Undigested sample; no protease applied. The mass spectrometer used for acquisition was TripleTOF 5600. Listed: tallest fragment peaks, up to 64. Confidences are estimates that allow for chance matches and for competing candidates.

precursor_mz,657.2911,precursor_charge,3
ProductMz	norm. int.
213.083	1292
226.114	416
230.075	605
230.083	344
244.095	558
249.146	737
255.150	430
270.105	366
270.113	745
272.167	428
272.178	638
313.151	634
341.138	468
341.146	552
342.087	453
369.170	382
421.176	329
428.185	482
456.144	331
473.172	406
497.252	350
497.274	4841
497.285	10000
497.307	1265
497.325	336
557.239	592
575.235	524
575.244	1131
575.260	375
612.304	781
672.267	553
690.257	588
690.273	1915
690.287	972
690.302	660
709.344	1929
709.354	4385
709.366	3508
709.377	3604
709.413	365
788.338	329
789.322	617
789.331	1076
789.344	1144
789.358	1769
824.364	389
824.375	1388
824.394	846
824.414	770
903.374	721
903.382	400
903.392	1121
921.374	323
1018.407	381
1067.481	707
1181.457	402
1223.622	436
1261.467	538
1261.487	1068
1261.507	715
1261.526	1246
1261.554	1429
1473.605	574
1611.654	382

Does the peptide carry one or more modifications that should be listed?
No modification to report.

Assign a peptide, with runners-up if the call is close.
DPGASFDVNDQDPDPQPR (very strong)

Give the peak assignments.
272.167: y2
497.285: y4
249.146: y4^2+
612.304: y5
709.366: y6
824.394: y7
1067.481: y9
213.083: b2
270.105: b3
341.146: b4
428.185: b5
575.244: b6
690.273: b7
789.344: b8
903.382: b9
1018.407: b10
1261.487: b12
1473.605: b14
255.150: y2-NH3
557.239: b6-H2O
672.267: b7-H2O
313.151: a4
230.075: internal-ND
244.095: internal-DQ
421.176: internal-ASFD